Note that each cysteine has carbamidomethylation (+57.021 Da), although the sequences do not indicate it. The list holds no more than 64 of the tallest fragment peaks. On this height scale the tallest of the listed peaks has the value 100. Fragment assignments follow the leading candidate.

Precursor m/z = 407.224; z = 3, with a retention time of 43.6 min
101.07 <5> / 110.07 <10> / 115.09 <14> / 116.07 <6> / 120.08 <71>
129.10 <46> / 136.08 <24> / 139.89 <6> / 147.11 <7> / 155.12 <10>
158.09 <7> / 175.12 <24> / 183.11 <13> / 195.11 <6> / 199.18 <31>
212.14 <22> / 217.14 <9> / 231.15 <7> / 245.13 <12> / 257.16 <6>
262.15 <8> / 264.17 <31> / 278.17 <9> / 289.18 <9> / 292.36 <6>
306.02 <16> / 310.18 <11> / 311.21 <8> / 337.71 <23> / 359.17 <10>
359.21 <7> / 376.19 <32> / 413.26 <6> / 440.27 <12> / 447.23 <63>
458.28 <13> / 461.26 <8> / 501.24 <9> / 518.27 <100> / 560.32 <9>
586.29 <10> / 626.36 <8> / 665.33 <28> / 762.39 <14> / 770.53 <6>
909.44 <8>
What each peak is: y1 at 175.12 | y2 at 262.15 | y3 at 376.19 | y4 at 447.23 | y5 at 518.27 | y6 at 665.33 | y7 at 762.39 | y8 at 909.44 | b2 at 183.11 | b3 at 311.21 | b4 at 458.28 | b5^2 at 278.17 | y1-NH3 at 158.09 | y2-NH3 at 245.13 | y3-NH3 at 359.17 | y5-NH3 at 501.24 | b4-H2O at 440.27 | a2 at 155.12 | Imm-F at 120.08
Sequence: [+26.0157]-VGKFPFAANSR
Assignment confidence: 90%
Runners-up: none
Mods: an acetaldehyde adduct on the N-terminus | Calculated mass: 1218.6509 Da | Intensity explained: 56% | Cleavages seen: 9 of 10 | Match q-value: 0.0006 | Protein: Dihydrolipoyl dehydrogenase, mitochondrial (DLD, P09622) | Residues: 418-428

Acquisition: Organism of origin: Homo sapiens. Recorded for this sample: run type: fraction series; material: kidney cortex biopsy, pooled; fraction: gel slice 13. Digestion of the proteins employed trypsin. MS used: Q Exactive HF.